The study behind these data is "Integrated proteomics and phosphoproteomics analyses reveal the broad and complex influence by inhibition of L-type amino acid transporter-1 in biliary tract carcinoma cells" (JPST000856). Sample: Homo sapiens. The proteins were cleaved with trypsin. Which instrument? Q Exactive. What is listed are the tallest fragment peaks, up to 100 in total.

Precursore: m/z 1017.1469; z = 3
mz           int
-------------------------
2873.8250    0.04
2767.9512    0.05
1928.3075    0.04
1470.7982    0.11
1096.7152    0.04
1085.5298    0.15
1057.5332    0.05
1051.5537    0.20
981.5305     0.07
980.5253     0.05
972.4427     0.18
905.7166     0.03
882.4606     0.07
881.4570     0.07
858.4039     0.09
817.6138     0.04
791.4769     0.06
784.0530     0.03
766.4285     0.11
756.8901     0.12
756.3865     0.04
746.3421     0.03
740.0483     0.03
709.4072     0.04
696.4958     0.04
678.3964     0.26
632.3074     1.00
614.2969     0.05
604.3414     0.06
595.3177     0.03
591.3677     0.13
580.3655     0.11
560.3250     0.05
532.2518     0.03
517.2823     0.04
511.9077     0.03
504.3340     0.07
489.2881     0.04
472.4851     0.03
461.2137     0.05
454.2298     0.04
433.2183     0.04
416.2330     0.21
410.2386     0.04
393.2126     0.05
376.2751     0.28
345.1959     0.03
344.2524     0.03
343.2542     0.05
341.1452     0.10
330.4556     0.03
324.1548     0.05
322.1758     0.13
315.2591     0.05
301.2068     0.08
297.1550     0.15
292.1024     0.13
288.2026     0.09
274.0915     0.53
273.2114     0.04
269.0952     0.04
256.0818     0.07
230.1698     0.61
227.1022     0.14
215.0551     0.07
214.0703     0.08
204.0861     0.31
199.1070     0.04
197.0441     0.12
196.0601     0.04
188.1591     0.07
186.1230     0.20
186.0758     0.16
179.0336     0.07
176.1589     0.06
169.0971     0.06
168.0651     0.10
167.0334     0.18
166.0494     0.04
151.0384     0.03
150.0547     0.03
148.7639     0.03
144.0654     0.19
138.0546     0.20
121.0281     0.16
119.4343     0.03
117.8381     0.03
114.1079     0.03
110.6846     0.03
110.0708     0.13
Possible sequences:
1) [+229.1629]-ADTDPENLPEISSQK[+229.1629], carrying O-linked sugar of composition HexNAc1Hex1NeuAc2 (+947.323 Da) at an undetermined site 90%
Annotated peaks:
632.3074 b_4
230.1698 whole tag
274.0915 NeuAc-H2O oxonium
204.0861 HexNAc oxonium
376.2751 y_1
678.3964 y_4
416.2330 b_2
138.0546 HexNAc fragment oxonium
1051.5537 Y0++
144.0654 HexNAc fragment oxonium
972.4427 b_7
186.0758 HexNAc-H2O oxonium
1085.5298 b_8
227.1022 internal PE
292.1024 NeuAc oxonium
591.3677 y_3
1470.7982 y_11
168.0651 HexNAc-2H2O oxonium
341.1452 internal PEN
858.4039 b_6
301.2068 b_1
504.3340 y_2
791.4769 y_5
614.2969 b_4-H2O
1057.5332 a_8
454.2298 internal PENL
273.2114 a_1
199.1070 internal PE-CO
517.2823 b_3
489.2881 a_3